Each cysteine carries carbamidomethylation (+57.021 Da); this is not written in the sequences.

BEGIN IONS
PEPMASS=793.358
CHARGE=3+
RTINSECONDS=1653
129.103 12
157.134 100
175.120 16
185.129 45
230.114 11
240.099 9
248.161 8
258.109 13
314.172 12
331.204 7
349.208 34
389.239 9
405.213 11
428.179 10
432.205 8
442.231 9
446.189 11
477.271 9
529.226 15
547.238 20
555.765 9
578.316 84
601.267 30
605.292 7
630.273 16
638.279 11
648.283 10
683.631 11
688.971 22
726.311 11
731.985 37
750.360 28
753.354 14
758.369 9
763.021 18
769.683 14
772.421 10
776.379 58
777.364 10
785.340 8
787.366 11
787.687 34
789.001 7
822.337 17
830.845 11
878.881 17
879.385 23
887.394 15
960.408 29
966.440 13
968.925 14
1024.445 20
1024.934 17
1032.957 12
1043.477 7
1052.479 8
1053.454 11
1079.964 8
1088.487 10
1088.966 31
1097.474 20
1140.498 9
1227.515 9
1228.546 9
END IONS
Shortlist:
#1 AIEQYLTENDRCHCRPCR, 0.90
Mods: only the fixed ones | Explained intensity: 48% | Bonds covered: 9 of 17 | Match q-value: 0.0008 | Taxon: Dicentrarchus labrax | Measured neutral mass: 2377.052 Da | Order not fixed by the main ion series: T7-D10, R11-R15, P16-C17
Identified fragments: 157.134 is a(2) | 185.129 is b(2) | 731.985 is y(16)³⁺ | 787.687 is parent-NH3³⁺ | 1088.966 is y(16)-NH3²⁺ | 601.267 is y(8)²⁺ | 960.408 is y(14)-NH3²⁺ | 879.385 is y(13)-NH3²⁺+i | 688.971 is y(15)³⁺ | 1024.445 is y(15)-NH3²⁺ | 1097.474 is y(16)²⁺ | 878.881 is y(13)-NH3²⁺ | 822.337 is y(12)-NH3²⁺ | 175.120 is y(1) | 887.394 is y(13)²⁺ | 769.683 is y(17)³⁺ | 968.925 is y(14)²⁺ | 314.172 is b(3) | 1032.957 is y(15)²⁺ | 405.213 is internal QYL | 830.845 is y(12)²⁺ | 442.231 is b(4) | 432.205 is y(3) | 605.292 is b(5)

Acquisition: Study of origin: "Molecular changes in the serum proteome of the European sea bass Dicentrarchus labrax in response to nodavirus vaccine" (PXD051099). organism=Dicentrarchus labrax. Serum proteins run briefly into SDS-PAGE, excised as a single band, trypsin digested; peptides separated by reverse-phase nanoLC (Vanquish Neo) and analysed label-free on an Orbitrap Exploris 480. Recorded for this sample: material: blood serum. The protein sample was treated with trypsin for digestion. Instrument for these spectra: Orbitrap Exploris 480.